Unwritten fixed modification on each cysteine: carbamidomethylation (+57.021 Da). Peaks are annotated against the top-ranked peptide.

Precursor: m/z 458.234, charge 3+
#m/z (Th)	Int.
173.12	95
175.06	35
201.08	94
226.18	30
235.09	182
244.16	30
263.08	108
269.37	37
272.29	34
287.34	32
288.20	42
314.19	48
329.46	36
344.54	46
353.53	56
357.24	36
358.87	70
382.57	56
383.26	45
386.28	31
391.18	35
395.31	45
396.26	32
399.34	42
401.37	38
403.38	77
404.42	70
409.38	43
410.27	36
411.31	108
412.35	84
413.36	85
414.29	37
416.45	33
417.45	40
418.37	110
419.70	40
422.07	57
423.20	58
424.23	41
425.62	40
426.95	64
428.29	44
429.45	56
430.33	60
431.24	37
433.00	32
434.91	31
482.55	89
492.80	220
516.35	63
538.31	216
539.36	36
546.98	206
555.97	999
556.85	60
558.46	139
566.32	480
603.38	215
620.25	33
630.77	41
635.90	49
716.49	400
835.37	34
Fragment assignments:
y1 175.06
y2 288.20
y8^2+ 482.55
y9^2+ 555.97
b2 263.08
y9-18^2+ 546.98
a2 235.09
b7^2+ or y7^2+ 418.37
y4 or b4 538.31
Putative peptide: DFFKEPASYIR, probability 99%
Calculated monoisotopic mass: 1371.6823 Da
Intensity explained: 34%
Backbone bonds with an ion: 4 of 10
Precursor neutral mass: 1371.680 Da
Residues the ladder does not order: D1-F2, K4-Y9

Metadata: organism=Trypanosoma cruzi Dm28c. Affinity-purified proteins were run into 4–12% NuPAGE gel, silver-stained, excised and digested in-gel with trypsin; peptides were analysed by nano LC-MS/MS on C18 with an Orbitrap (data-dependent CID). Recorded for this sample: strain: Dm28c; treatment: pull-down bait TcSub2. Proteolysis was carried out with trypsin. Recorded on LTQ Orbitrap XL ETD. Fragment masses are of low resolution, good to about 0.5 m/z.